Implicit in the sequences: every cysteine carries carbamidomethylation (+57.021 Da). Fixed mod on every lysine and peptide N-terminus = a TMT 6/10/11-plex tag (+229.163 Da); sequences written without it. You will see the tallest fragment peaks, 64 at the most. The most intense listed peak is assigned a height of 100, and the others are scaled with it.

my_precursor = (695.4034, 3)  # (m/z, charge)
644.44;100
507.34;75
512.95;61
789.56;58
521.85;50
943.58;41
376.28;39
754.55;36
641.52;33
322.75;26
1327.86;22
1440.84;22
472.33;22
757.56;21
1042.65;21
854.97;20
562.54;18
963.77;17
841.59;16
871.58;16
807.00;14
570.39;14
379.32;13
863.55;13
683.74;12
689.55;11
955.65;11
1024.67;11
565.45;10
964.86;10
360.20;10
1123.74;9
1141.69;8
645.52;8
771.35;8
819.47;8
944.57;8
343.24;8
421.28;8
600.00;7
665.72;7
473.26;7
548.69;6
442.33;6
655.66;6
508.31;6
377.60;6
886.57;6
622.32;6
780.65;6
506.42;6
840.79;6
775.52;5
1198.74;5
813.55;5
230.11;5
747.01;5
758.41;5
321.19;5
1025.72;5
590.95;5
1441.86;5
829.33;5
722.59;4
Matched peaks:
| m/z | ion |
|---|---|
| 376.28 | y1 |
| 507.34 | y2 |
| 644.44 | y3 |
| 322.75 | y3^2+ |
| 757.56 | y4 |
| 379.32 | y4^2+ |
| 886.57 | y5 |
| 943.58 | y6 |
| 472.33 | y6^2+ |
| 565.45 | y8^2+ |
| 622.32 | y9^2+ |
| 722.59 | y11^2+ |
| 871.58 | y14^2+ |
| 343.24 | b1 |
| 442.33 | b2 |
| 570.39 | b3 |
| 641.52 | b4 |
| 754.55 | b5 |
| 841.59 | b6 |
| 955.65 | b7 |
| 1141.69 | b9 |
| 1198.74 | b10 |
| 600.00 | b10^2+ |
| 1327.86 | b11 |
| 1440.84 | b12 |
| 789.56 | b13^2+ |
| 854.97 | b14^2+ |
| 1123.74 | b9-18 |
| 562.54 | b9-18^2+ |
| 590.95 | b10-18^2+ |
| 780.65 | b13-18^2+ |
| 512.95 | b8-18^2+ or y7-18^2+ |
| 521.85 | y7^2+ or b8^2+ |
| 1024.67 | b8-18 or y7-18 |
| 1042.65 | y7 or b8 |
| 689.55 | p-18^3+ |
| 508.31 | y2 13C |
| 645.52 | y3 13C |
| 758.41 | y4 13C |
| 944.57 | y6 13C |
| 1441.86 | b12 13C |
Suggested sequence: IVQALSNSVGEIHMK
Assignment confidence: 0.99
Modifications: only the fixed ones
Precursor mass error: +0.9 ppm
Share of listed intensity explained: 83%
Cleavages seen: 13 of 14
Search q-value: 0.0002
Organism: Homo sapiens
Observed mass: 2083.188 Da

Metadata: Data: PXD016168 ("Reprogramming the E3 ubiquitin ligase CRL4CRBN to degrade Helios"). Sample from Homo sapiens. Recorded for this sample: run type: fraction series; strain: Jurkat; material: cells; health: T-cell acute lymphoblastic leukemia cell line; time: 4 hours; tmt channels: vehicle (DMSO) x3, ALV1 1 µM, ALV2 1 µM; fraction: 15. Cleaved with trypsin. Instrument: Orbitrap Fusion Lumos (fragmentation by CID). Fragment tolerance: 0.5 m/z.